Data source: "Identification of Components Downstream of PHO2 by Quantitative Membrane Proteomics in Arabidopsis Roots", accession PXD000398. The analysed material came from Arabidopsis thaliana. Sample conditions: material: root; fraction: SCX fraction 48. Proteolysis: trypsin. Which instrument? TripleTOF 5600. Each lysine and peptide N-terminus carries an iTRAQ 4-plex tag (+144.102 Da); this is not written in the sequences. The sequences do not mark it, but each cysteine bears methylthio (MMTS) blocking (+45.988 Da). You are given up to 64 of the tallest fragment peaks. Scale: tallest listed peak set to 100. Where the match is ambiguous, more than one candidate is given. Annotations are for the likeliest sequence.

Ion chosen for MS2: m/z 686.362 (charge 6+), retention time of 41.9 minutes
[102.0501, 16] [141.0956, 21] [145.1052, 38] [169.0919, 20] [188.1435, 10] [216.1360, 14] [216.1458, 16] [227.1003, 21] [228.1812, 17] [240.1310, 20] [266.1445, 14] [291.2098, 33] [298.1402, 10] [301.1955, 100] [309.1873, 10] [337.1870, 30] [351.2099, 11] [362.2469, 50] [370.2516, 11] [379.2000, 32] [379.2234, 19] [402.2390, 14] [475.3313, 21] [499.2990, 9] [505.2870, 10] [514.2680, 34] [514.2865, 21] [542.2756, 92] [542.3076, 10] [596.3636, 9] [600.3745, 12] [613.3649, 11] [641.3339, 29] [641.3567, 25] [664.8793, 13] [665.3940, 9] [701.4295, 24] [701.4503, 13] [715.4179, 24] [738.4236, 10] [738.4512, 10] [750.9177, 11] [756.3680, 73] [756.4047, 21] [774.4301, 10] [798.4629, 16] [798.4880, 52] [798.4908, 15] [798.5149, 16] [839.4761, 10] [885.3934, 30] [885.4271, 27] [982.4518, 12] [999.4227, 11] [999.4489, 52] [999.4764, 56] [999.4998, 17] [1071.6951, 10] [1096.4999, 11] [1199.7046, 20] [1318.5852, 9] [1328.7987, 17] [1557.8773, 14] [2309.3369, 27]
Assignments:
291.21: y1
362.25: y2
475.33: y3
701.43: y5
798.49: y6
1199.70: y8
600.37: y8++
664.88: y9++
715.42: y10++
750.92: y11++
2309.34: y18
1557.88: y27++
216.15: b1
542.28: b3
641.33: b4
756.37: b5
885.43: b6
999.45: b7
1096.50: b8
1318.59: b11-NH3
351.21: a2
514.29: a3
227.10: internal EP
298.14: internal PEA
337.19: internal PPAA
499.30: internal EPK
738.42: internal PKPEAA
Candidate: AYYVDENPPAAPAATEPKPEAAAATEEKPPEIAK - 99%
Intensity explained: 50%
Bonds covered: 17 of 33
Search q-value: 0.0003
Measured neutral mass: 4112.128 Da